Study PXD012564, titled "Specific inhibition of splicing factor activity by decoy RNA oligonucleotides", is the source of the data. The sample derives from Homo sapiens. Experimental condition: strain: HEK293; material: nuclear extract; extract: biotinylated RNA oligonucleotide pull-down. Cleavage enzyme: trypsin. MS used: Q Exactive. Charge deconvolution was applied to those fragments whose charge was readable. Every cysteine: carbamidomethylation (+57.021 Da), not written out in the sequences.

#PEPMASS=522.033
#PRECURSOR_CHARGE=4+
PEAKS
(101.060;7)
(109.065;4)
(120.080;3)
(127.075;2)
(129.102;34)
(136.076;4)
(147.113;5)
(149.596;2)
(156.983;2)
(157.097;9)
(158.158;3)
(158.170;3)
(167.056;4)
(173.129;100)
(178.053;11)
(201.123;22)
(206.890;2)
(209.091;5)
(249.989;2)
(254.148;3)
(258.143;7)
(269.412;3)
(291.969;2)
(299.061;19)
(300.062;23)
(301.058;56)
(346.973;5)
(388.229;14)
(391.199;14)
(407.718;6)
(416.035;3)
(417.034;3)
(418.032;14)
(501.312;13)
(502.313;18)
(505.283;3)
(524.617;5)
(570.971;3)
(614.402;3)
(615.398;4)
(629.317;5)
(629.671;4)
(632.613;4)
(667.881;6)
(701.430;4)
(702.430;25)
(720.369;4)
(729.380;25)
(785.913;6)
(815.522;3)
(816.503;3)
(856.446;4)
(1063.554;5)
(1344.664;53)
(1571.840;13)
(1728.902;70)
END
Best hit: SIGVGTLLSGHSGFDRPSAVK - firm
Chemical formula: C91H149N27O29; Calculated mass: 2084.1015 Da; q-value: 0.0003; Protein: KN motif and ankyrin repeat domain-containing protein 1 (KANK1, Q14678); Position in protein: 735-755; Organism: Homo sapiens; Precursor neutral mass: 2084.103 Da; Residues the ladder does not order: S1-I2, G5-T6, G10-H11, S12-V20
Marked peaks: 120.080 = immonium F, 129.102 = y1-H2O, 147.113 = y1, 157.097 = int(GV), 173.129 = a2, 201.123 = b2, 258.143 = b3, 629.317 = y12++, 720.369 = y14-H2O++, 729.380 = y14++, 785.913 = y15++, 856.446 = y17-NH3++, 1063.554 = y10, 1344.664 = y13, 1728.902 = y17